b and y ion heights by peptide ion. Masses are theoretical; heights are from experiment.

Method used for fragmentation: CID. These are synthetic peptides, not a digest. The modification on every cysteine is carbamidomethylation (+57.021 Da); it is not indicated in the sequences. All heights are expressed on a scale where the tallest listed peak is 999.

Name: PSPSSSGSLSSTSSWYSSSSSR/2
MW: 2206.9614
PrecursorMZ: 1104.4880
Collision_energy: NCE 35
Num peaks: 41
349.183 10 y3
369.177 3 b4
436.215 25 y4
456.209 17 b5
523.247 51 y5
543.241 12 b6
600.262 7 b7
610.279 118 y6
617.770 6 y11^2
661.286 3 y12^2
687.294 4 b8
704.802 11 y13^2
773.342 172 y7
800.378 32 b9
833.371 28 y16^2
876.887 7 y17^2
887.411 15 b10
959.422 104 y8
963.919 24 y19^2
974.443 35 b11
1012.446 999 y20^2
1046.454 110 y9
1055.962 70 y21^2
1075.490 19 b12
1133.486 166 y10
1162.522 13 b13
1234.533 86 y11
1249.554 10 b14
1321.566 186 y12
1408.598 325 y13
1435.634 18 b15
1521.682 79 y14
1598.697 19 b16
1608.714 59 y15
1665.735 75 y16
1685.729 11 b17
1752.767 37 y17
1772.761 6 b18
1839.799 37 y18
1859.793 7 b19
1926.831 13 y19

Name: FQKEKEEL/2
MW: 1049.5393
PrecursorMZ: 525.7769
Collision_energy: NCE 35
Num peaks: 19
261.145 22 y2
267.140 1 b4^2
276.134 437 b2
324.166 1 y5^2
331.187 8 b5^2
388.213 71 y6^2
390.187 17 y3
395.708 29 b6^2
404.229 37 b3
452.243 100 y7^2
460.230 691 b7^2
518.282 114 y4
533.272 87 b4
647.325 265 y5
661.367 75 b5
775.420 999 y6
790.409 85 b6
903.478 17 y7
919.452 40 b7

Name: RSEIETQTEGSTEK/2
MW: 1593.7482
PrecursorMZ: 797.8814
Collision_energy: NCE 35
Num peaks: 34
244.140 19 b2
276.155 46 y2
373.183 156 b3
376.177 5 y7^2
377.203 108 y3
422.712 14 b7^2
440.206 13 y8^2
464.235 135 y4
473.235 37 b8^2
486.267 157 b4
521.257 499 y5
537.757 22 b9^2
555.251 4 y10^2
566.267 41 b10^2
609.784 24 b11^2
615.310 536 b5
650.299 139 y6
660.307 2 b12^2
716.357 228 b6
724.829 5 b13^2
751.347 249 y7
844.416 486 b7
879.405 53 y8
945.464 307 b8
980.453 370 y9
1074.506 999 b9
1109.496 93 y10
1131.528 337 b10
1218.560 264 b11
1222.580 152 y11
1319.607 190 b12
1351.622 29 y12
1438.654 68 y13
1448.650 446 b13

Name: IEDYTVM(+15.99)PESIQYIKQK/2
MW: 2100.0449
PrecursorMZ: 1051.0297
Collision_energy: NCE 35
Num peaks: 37
358.161 25 b3
403.266 67 y3
504.298 3 y8^2
516.350 39 y4
521.224 6 b4
568.819 3 y9^2
617.346 21 y10^2
622.272 32 b5
679.414 78 y5
690.863 27 y11^2
721.340 67 b6
740.397 31 y12^2
790.921 91 y13^2
807.472 78 y6
868.376 76 b7
872.453 304 y14^2
920.556 48 y7
929.966 208 y15^2
965.428 10 b8
977.977 51 b16^2
994.488 14 y16^2
1007.588 127 y8
1094.471 19 b9
1136.631 32 y9
1181.503 8 b10
1233.684 999 y10
1294.587 16 b11
1380.719 451 y11
1422.646 18 b12
1479.788 92 y12
1580.835 42 y13
1585.709 20 b13
1698.793 41 b14
1743.899 4 y14
1826.888 16 b15
1858.926 6 y15
1954.947 9 b16

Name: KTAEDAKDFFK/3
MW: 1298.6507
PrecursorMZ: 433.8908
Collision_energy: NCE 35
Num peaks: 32
147.113 13 y1
151.097 1 b3^2
215.618 1 b4^2
221.128 1 y3^2
230.150 2 b2
273.132 1 b5^2
278.642 1 y4^2
294.181 6 y2
301.187 1 b3
308.650 1 b6^2
342.689 17 y5^2
378.208 999 y6^2
430.211 1 b8^2
430.230 1 b4
435.721 3 y7^2
441.250 32 y3
500.243 11 y8^2
503.746 4 b9^2
535.761 64 y9^2
545.257 192 b5
556.277 60 y4
577.280 51 b10^2
586.285 232 y10^2
616.294 8 b6
684.372 8 y5
744.389 2 b7
755.409 4 y6
859.416 1 b8
870.436 3 y7
999.478 3 y8
1006.484 1 b9
1070.515 1 y9

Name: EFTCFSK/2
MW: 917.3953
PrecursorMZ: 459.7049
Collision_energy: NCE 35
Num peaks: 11
147.113 144 y1
234.145 641 y2
271.126 10 y4^2
277.118 45 b2
321.649 557 y5^2
378.166 15 b3
381.213 999 y3
541.244 786 y4
642.292 429 y5
685.265 9 b5
772.297 16 b6

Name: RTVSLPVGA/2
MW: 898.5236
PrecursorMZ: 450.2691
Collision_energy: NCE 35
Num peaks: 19
147.076 225 y2
222.632 1 b4^2
246.145 11 y3
258.156 5 b2
279.174 3 b5^2
327.700 295 b6^2
343.198 893 y4
357.224 51 b3
377.235 245 b7^2
405.745 798 b8^2
444.257 33 b4
456.282 27 y5
543.314 32 y6
557.341 999 b5
642.382 5 y7
654.393 16 b6
743.430 1 y8
753.462 809 b7
810.483 57 b8

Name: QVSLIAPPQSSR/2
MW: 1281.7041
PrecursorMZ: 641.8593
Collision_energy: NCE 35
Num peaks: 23
228.134 41 b2
262.151 7 y2
315.166 20 b3
336.177 12 y6^2
349.183 19 y3
428.238 93 y8^2
428.250 93 b4
477.242 8 y4
528.296 22 y10^2
541.334 176 b5
574.294 25 y5
612.372 325 b6
671.347 999 y6
709.424 9 b7
742.384 595 y7
806.477 3 b8
855.468 166 y8
934.536 5 b9
968.552 34 y9
1021.568 6 b10
1055.584 142 y10
1108.600 17 b11
1154.653 3 y11